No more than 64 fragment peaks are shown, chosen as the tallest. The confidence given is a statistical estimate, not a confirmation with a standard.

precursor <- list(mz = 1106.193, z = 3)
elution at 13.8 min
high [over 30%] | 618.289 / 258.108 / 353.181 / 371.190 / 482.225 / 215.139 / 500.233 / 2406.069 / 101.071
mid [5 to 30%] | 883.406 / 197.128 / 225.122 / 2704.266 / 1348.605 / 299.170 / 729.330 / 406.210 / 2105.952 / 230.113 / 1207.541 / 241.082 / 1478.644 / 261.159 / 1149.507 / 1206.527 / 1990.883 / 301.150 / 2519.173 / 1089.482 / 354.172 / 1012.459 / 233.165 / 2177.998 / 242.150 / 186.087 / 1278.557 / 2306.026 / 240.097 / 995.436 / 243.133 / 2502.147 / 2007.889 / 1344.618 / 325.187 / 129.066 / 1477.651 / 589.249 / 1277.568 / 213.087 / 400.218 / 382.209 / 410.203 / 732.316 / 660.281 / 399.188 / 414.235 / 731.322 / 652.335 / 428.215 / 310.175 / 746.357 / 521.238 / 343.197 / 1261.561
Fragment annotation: 406.210 -> y(3); 521.238 -> y(4); 618.289 -> y(5); 746.357 -> y(6); 883.406 -> y(7); 1012.459 -> y(8); 1149.507 -> y(9); 1206.527 -> y(10); 1277.568 -> y(11); 1348.605 -> y(12); 1477.651 -> y(13); 2105.952 -> y(18); 2406.069 -> y(21); 2519.173 -> y(22); 2704.266 -> y(24); 243.133 -> b(2); 371.190 -> b(3); 500.233 -> b(4); 729.330 -> y(6)-NH3; 995.436 -> y(8)-NH3; 2502.147 -> y(22)-NH3; 225.122 -> b(2)-H2O; 353.181 -> b(3)-H2O; 354.172 -> b(3)-NH3; 482.225 -> b(4)-H2O; 652.335 -> b(6)-H2O; 215.139 -> a(2); 343.197 -> a(3); 129.066 -> internal AG; 186.087 -> internal GQ; 213.087 -> internal PD; 230.113 -> internal TQ; 240.097 -> internal QE-H2O; 242.150 -> internal IQ; 258.108 -> internal QE; 299.170 -> internal LGQ; 301.150 -> internal TQA; 400.218 -> internal GQLT; 414.235 -> internal LTQA; 428.215 -> internal QELG; 101.071 -> immonium Q; 1207.541 -> y(10) isotope; 1478.644 -> y(13) isotope
Candidate: EIQELGQLTQAVQQC(+57.02)IEAAGHEHQPDMQK, 99%
PTMs: carbamidomethylation on C15
Chemical formula: C138H222N42O49S2
Calculated monoisotopic mass: 3315.5612 Da
Share of listed intensity explained: 80%
Cleavages seen: 18 of 28
Order not shown by the fragments: E1-I2, G6-Q7, T9-A11, V12-I16, M27-K29

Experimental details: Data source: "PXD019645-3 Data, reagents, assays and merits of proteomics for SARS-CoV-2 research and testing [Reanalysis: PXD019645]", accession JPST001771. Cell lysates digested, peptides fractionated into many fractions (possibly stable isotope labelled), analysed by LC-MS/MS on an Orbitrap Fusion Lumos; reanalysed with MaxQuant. Sample details: material: cells. The peptides come from proteins digested with trypsin. Note that the instrument was Orbitrap Fusion Lumos.